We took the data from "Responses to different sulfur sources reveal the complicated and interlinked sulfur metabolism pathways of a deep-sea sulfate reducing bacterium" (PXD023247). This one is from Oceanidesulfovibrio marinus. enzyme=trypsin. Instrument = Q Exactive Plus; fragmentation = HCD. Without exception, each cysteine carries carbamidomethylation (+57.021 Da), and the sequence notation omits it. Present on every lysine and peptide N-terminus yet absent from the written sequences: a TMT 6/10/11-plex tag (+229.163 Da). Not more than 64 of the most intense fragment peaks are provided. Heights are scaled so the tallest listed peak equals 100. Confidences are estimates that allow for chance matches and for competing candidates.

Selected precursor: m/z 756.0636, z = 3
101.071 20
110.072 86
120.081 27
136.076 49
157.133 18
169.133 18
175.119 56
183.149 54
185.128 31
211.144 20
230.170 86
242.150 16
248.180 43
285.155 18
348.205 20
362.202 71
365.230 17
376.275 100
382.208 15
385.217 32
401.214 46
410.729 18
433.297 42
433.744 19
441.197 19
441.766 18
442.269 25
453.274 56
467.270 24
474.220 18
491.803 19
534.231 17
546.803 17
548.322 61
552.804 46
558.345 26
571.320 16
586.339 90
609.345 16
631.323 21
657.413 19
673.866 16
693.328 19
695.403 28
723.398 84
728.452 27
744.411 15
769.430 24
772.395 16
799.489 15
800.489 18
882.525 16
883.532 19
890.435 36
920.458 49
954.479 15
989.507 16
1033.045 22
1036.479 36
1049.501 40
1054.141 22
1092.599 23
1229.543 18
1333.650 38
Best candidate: DAGLHPIGNLEGGIAAW[+31.9898]TGR (0.40)
Fragment matches:
175.119 y1
693.328 y6
920.458 y9
1049.501 y10
1333.650 y13
772.395 y15++
586.339 b4
723.398 b5
362.202 b5++
410.729 b6++
467.270 b7++
552.804 b9++
609.345 b10++
673.866 b11++
534.231 y4-NH3
558.345 a4
695.403 a5
242.150 AGL internal
285.155 IGN internal
348.205 LHP internal
382.208 PIGN internal
110.072 immonium H
230.170 cleaved tag